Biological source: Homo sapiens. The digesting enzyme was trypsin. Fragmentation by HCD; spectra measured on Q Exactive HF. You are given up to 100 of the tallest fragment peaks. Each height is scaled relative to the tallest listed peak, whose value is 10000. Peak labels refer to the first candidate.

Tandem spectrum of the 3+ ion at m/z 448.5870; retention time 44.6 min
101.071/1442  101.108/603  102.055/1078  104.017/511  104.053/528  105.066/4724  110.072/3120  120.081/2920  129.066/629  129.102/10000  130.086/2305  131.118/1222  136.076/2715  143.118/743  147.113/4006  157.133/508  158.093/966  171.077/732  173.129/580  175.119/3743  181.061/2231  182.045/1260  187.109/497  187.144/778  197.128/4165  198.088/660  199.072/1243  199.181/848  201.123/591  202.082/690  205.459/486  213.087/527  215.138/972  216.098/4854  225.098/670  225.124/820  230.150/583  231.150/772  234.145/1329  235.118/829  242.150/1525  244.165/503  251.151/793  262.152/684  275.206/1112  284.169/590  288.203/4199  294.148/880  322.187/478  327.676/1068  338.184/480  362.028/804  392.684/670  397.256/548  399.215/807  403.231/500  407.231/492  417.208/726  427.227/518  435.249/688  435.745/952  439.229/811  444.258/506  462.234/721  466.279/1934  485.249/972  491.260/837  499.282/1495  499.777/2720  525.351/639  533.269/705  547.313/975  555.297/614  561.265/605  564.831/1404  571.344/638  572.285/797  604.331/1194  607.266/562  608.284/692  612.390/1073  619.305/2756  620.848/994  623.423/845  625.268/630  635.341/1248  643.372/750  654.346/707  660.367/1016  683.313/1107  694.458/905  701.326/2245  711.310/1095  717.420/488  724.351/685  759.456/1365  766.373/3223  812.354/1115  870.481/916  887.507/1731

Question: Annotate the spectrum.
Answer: 147.113: y1+ +K, 275.206: y2+ +K, 525.351: y4+ +HI, 612.390: y5+ +S, 759.456: y6+ +F, 887.507: y7+ +Q, 444.258: y7++, 564.831: y9++ +LQ, 216.098: b2+ +SQ, 129.102: y1-H2O+, 130.086: y1-NH3+, 870.481: y7-NH3+, 435.249: y7-H2O++, 435.745: y7-NH3++, 499.282: y8-H2O++, 499.777: y8-NH3++, 198.088: b2-H2O+, 199.072: b2-NH3+, 439.229: b4-H2O+, 338.184: SHI internal, 466.279: SHIK internal, 485.249: FSHI internal, 101.071: immonium Q, 101.108: immonium K, 110.072: immonium H, 120.081: immonium F

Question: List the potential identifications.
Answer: SQLQQFSHIKK - 99%

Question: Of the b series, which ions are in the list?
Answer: b2.